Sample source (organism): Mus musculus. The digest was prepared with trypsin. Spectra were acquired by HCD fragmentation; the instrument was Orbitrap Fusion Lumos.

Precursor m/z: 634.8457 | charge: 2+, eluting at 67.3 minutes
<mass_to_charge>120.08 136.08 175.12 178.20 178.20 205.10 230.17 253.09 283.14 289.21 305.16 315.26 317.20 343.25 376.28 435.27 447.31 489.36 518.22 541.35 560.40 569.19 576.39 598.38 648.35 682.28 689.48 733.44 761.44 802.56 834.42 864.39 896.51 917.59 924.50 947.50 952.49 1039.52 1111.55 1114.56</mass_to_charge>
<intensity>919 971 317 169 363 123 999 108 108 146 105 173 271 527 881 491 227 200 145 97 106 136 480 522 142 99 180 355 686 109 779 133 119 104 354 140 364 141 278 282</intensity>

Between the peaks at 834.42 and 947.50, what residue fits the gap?
The gap amounts to 113.08; the matching residue is leucine or isoleucine (L/I) at residue mass 113.08.

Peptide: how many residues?
Its length is 9 residues.

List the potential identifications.
[+229.1629]-SPSFADLFR
Estimated confidence: secure, 99%

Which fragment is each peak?
120.08 -> imm(F), 175.12 -> y1, 230.17 -> whole tag, 289.21 -> a1, 305.16 -> y2-NH3, 317.20 -> b1, 435.27 -> y3, 518.22 -> int PSFAD, 648.35 -> b4, 834.42 -> b6, 947.50 -> b7, 952.49 -> y8

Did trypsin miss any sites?
Count: 0.

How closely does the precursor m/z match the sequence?
The m/z should be 634.8455 in theory, so the error is +0.4 ppm.

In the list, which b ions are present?
b1, b4, b6 and b7.